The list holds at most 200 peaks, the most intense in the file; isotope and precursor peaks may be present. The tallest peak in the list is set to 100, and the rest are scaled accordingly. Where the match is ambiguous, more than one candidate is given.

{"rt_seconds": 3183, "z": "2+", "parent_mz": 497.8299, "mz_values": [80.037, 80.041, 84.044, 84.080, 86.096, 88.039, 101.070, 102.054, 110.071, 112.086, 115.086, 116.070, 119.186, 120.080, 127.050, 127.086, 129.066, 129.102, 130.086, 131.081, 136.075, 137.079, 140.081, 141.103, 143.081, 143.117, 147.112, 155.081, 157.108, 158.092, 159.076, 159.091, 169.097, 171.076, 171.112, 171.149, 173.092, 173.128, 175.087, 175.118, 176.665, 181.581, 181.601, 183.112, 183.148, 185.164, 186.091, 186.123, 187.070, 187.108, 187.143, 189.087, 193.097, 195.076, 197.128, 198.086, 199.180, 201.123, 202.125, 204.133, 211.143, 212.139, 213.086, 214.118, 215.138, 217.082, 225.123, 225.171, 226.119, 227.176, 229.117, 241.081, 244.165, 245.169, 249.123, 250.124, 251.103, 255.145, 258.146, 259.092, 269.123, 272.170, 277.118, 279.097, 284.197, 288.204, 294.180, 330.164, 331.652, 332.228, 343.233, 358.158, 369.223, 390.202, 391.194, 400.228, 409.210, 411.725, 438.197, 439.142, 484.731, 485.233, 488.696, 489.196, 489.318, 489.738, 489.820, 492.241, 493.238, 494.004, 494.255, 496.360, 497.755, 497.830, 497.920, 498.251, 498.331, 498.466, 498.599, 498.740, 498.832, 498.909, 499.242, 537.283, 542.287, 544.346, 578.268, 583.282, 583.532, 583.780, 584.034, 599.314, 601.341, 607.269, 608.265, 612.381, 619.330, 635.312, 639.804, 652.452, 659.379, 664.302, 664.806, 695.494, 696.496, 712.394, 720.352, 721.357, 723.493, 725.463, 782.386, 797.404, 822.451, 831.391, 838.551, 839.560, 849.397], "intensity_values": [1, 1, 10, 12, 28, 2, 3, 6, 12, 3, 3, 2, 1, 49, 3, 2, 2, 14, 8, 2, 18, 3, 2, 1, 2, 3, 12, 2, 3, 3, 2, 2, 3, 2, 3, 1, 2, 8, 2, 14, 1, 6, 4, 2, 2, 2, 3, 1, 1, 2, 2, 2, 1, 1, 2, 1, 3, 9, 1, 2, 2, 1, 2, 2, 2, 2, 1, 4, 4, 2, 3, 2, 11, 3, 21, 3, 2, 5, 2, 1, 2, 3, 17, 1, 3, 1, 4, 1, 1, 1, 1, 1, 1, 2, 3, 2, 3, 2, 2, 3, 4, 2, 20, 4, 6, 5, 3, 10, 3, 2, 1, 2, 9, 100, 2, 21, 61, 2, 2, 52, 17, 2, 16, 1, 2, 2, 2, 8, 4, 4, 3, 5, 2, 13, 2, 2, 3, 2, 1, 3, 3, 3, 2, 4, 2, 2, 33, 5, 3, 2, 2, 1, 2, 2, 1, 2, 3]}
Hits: {"RLLLVGAPR": "highly likely, 90%"}
Precursor mass error: +0.5 ppm
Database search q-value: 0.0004
Source protein: Integrin alpha-6 (ITGA6, P23229)
Residues: 60-68
Taxon: Homo sapiens
Precursor neutral mass: 993.645 Da
Order taken from the database: L4-V5
Fragment matches: y1 175.118, y2 272.170, y4 400.228, y6 612.381, y7 725.463, y8 838.551, b6 652.452, b7 723.493, y1-H2O 157.108, y1-NH3 158.092, y2-NH3 255.145, a7 695.494, p-NH3 2+ 489.318, p 2+ 497.830, imm L/I 86.096, imm R-NH3 112.086, p-NH3 2+ isotope 489.820, p 2+ isotope 498.331, a7 isotope 696.496
Another precursor seems to contribute: AVILGPPGSGK (2+, m/z 498.30): y1 147.112, b2 171.112, y2 204.133, b3 284.197, y6 542.287, y7 599.314, y8 712.394

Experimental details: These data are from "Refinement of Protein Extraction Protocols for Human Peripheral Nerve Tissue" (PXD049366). The analysed material came from Homo sapiens. Sample details: material: sural nerve tissue, fresh frozen; extract: RIPA buffer then 8 M urea, Bullet Blender; dose: 10000 µg tissue. Protein cleavage by trypsin. Data were collected with HCD fragmentation on Orbitrap Eclipse.